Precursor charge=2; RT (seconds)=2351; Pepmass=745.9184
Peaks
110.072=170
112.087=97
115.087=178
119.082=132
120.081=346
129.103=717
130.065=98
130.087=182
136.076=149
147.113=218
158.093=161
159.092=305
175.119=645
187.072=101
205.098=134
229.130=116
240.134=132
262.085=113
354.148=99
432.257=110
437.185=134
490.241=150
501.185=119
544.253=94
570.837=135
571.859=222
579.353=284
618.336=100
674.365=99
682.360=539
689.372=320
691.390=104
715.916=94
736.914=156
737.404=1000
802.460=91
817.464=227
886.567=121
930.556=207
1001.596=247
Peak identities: 112.09 = imm(R-NH3), 120.08 = imm(F), 158.09 = y(1)-NH3, 159.09 = imm(W), 175.12 = y(1), 187.07 = internal GE, 205.10 = b(2), 229.13 = y(2)-NH3, 432.26 = y(4), 490.24 = b(4), 544.25 = b(5)-NH3, 570.84 = y(10)-NH3^2+, 579.35 = y(10)^2+, 618.34 = y(5), 674.37 = b(6), 689.37 = y(6), 736.91 = prec-H2O^2+, 737.40 = prec-NH3^2+, 802.46 = b(7), 817.46 = y(7), 930.56 = y(8), 1001.60 = y(9)
Candidates, best first:
#1 FGERALKAWSVAR [99%]
Molecular formula: C68H107N21O17; Calculated monoisotopic mass: 1489.8154 Da; Explained intensity: 59%; Bonds covered: 9 of 12; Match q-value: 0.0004; Source protein: Albumin (ALB, P02769); Position in protein: 229-241; Organism: Bos taurus; Neutral mass: 1489.822 Da; Residues the ladder does not order: F1-G2, S10-A12

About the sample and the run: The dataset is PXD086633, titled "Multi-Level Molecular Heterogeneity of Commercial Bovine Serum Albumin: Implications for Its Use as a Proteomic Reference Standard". Species sampled: Bos taurus. Denatured in 6 M guanidine-HCl with DTT, alkylated with iodoacetamide, desalted, trypsin digested overnight (50:1), C18 desalted; 1 pmol analysed by nanoflow LC-MS/MS on a Q Exactive. Enzymatic digestion was performed using trypsin. The instrument was Q Exactive, and the fragmentation method was HCD.